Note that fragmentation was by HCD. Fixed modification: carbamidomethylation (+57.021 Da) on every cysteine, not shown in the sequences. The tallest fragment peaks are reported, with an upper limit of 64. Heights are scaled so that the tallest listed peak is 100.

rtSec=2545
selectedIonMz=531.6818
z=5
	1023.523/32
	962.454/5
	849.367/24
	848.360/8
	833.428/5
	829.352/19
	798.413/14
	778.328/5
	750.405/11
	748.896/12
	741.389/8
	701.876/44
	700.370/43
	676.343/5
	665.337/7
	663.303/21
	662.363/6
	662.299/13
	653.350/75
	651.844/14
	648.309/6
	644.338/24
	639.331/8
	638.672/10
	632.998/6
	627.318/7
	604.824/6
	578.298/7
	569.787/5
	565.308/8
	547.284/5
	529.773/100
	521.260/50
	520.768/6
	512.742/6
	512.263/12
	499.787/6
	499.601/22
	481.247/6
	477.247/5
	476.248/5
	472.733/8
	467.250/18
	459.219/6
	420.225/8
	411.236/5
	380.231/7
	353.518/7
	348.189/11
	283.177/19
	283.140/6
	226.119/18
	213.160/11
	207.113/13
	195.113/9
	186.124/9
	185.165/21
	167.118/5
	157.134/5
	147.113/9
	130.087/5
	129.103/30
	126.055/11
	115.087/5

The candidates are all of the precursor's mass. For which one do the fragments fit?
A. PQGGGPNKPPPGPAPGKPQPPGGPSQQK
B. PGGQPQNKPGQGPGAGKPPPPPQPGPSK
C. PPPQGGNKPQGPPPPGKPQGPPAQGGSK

Candidate C: PPPQGGNKPQGPPPPGKPQGPPAQGGSK. How many b and y ions match? 10 for A, 3 for B and 20 for C.

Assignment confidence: very strong
Annotation: 129.103 (y1-H2O) | 130.087 (y1-NH3) | 147.113 (y1) | 167.118 (a2) | 186.124 (internal GK) | 195.113 (b2) | 226.119 (internal PQ) | 283.140 (internal PQG) | 283.177 (internal PGK) | 348.189 (y4) | 380.231 (internal PPGK) | 411.236 (internal KPQG) | 420.225 (b4) | 459.219 (y5-NH3) | 476.248 (y5) | 477.247 (b5) | 512.263 (y11 2+) | 520.768 (b11-H2O 2+) | 521.260 (b11-NH3 2+) | 529.773 (b11 2+) | 547.284 (y6) | 565.308 (internal PGKPQG) | 569.787 (b12-NH3 2+) | 578.298 (b12 2+) | 604.824 (y13 2+) | 638.672 (b20 3+) | 644.338 (y7) | 648.309 (b7) | 653.350 (y14 2+) | 701.876 (y15 2+) | 741.389 (y8) | 750.405 (y16 2+) | 798.413 (y9) | 1023.523 (y11)